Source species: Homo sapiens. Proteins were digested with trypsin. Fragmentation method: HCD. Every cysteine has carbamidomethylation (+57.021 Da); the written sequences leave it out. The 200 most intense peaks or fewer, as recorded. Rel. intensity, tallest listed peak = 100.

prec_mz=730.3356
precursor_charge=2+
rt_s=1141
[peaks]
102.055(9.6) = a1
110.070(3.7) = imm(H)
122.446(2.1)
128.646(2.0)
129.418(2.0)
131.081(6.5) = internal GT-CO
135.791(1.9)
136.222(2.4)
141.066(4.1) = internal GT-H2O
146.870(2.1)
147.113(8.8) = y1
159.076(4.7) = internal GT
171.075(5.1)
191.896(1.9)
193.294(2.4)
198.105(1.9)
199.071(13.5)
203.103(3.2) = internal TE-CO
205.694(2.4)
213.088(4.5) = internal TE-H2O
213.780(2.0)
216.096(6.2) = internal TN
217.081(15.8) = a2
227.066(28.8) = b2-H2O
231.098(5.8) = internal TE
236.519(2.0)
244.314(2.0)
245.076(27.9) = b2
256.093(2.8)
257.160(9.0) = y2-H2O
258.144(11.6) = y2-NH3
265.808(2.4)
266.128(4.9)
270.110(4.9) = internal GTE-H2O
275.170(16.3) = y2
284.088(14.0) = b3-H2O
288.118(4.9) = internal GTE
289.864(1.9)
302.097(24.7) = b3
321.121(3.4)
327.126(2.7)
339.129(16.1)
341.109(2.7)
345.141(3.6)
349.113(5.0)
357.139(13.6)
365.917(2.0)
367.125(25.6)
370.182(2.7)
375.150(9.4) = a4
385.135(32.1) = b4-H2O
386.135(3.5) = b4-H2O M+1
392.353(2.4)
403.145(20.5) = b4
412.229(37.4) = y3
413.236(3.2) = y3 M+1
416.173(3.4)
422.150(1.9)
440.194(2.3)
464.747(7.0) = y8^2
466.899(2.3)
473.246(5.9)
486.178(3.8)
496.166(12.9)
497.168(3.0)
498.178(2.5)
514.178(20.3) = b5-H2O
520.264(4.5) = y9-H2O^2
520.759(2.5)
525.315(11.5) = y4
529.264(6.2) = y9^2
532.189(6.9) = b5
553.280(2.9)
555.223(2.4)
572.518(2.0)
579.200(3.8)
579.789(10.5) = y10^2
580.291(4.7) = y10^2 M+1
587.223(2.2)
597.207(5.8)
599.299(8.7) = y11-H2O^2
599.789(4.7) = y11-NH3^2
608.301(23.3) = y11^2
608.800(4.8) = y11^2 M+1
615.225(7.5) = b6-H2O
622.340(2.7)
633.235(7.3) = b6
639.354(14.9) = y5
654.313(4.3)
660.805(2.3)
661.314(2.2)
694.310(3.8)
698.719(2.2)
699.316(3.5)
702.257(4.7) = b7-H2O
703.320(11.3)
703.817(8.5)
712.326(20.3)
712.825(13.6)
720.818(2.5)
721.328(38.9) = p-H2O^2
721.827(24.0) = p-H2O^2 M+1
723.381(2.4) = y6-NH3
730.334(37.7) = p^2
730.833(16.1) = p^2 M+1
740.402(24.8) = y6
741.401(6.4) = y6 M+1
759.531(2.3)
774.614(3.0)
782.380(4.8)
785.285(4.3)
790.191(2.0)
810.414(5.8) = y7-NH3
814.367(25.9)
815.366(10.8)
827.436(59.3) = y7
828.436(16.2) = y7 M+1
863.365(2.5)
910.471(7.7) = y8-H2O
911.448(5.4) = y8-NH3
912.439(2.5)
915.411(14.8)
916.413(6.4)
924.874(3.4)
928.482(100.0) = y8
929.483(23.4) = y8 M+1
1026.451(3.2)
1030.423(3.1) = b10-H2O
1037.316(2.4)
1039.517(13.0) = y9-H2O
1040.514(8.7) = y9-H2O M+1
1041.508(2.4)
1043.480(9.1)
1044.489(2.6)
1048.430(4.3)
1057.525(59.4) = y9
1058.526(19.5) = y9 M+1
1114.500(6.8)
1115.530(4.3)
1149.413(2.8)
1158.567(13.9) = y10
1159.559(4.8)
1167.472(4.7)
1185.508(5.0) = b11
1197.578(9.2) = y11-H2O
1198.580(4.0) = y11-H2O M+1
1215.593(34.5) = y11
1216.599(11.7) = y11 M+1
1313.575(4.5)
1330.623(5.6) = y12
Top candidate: [Acetyl]-SDGTETSTNLHQK, probability 0.99
Chemical formula: C58H94N18O26 | Calculated monoisotopic mass: 1458.6587 Da | Protein match: Prolyl endopeptidase (PREP, P48147) | Species: Homo sapiens | Neutral mass: 1458.657 Da | Order not fixed by the main ion series: none